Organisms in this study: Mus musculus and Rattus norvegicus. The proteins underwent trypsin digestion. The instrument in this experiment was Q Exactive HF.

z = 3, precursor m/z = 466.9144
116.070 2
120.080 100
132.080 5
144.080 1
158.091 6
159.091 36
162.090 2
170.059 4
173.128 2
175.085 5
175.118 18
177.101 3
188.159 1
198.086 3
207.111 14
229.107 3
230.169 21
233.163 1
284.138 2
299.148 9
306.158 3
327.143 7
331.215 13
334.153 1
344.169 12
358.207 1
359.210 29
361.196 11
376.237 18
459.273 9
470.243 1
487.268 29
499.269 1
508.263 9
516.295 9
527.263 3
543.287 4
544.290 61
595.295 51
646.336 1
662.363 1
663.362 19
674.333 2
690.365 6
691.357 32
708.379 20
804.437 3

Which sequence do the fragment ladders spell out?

At charge 3+, a precursor m/z of 466.9144 gives a neutral mass of 1397.721 Da.

For the y series, read from the C-terminus and start from water plus a proton (19.018):
y1 175.118: +156.100 = R
y2 361.196: +186.078 = W
y3 508.263: +147.067 = F
y4 595.295: +87.032 = S
y5 708.379: +113.084 = L/I
Subtracting the last y ion from MH+: 690.35 = an unassigned stretch

With a proton (1.007) as the starting point, the b ladder from the N-terminus reads:
b1 359.210: +358.203 = E with the terminal +229.16
b2 487.268: +128.058 = Q
b3 544.290: +57.022 = G
b4 691.357: +147.067 = F
b5 804.437: +113.080 = L/I

The matched peptide is [+229.1629]-EQGFLSFWR, calculated mass 1397.729 Da. The masses do not tell L from I, so that choice is not read from the ladders.

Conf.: 0.99
Ion assignments: 175.118 = y1+, 361.196 = y2+, 508.263 = y3+, 595.295 = y4+, 708.379 = y5+, 359.210 = b1+, 487.268 = b2+, 544.290 = b3+, 691.357 = b4+, 804.437 = b5+, 158.091 = y1-NH3+, 344.169 = y2-NH3+, 690.365 = y5-H2O+, 470.243 = b2-NH3+, 527.263 = b3-NH3+, 674.333 = b4-NH3+, 331.215 = a1+, 459.273 = a2+, 516.295 = a3+, 663.362 = a4+, 306.158 = internal FW-CO, 334.153 = internal FW, 120.080 = immonium F, 159.091 = immonium W, 230.169 = cleaved tag